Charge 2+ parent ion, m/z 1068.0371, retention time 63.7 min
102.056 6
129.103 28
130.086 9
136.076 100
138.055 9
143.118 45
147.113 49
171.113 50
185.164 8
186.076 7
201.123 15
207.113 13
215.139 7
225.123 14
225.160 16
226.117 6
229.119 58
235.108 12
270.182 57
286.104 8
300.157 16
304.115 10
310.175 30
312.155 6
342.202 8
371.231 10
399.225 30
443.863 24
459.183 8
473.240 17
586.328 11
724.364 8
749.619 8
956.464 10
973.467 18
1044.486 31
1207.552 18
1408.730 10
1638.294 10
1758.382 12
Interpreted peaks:
| m/z | ion |
|---|---|
| 147.113 | y1 +K |
| 310.175 | y2 +Y |
| 473.240 | y3 +Y |
| 586.328 | y4 +I |
| 973.467 | y8 |
| 1207.552 | y10 +YA |
| 171.113 | b2 +GI |
| 270.182 | b3 +V |
| 399.225 | b4 +E |
| 129.103 | y1-H2O |
| 130.086 | y1-NH3 |
| 143.118 | a2 |
| 371.231 | a4 |
| 201.123 | int. IS |
| 207.113 | int. YA-CO |
| 215.139 | int. TL |
| 229.119 | int. VE |
| 235.108 | int. YA |
| 286.104 | int. SDT-H2O |
| 300.157 | int. GEI |
| 304.115 | int. SDT |
| 342.202 | int. IVE |
| 102.056 | imm. E |
| 136.076 | imm. Y |
Peptide matches: {"GIVEISDTLYASNGEIYYK": 0.99}
Modified residues: none; Calculated monoisotopic mass: 2134.0470 Da; Intensity explained: 77%; Backbone bonds with an ion: 9 of 18; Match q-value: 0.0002; Protein match: Lipoprotein (HMPREF9195_00934, A0AA87NRF3); Neutral mass: 2134.060 Da; Order taken from the database: G1-I2, I5-L9, Y10-A11, S12-E15

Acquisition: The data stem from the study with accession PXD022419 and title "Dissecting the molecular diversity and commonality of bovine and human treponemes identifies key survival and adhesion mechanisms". Sample details: material: cell pellet. Enzyme: trypsin. Mass spectrometer used: Q Exactive.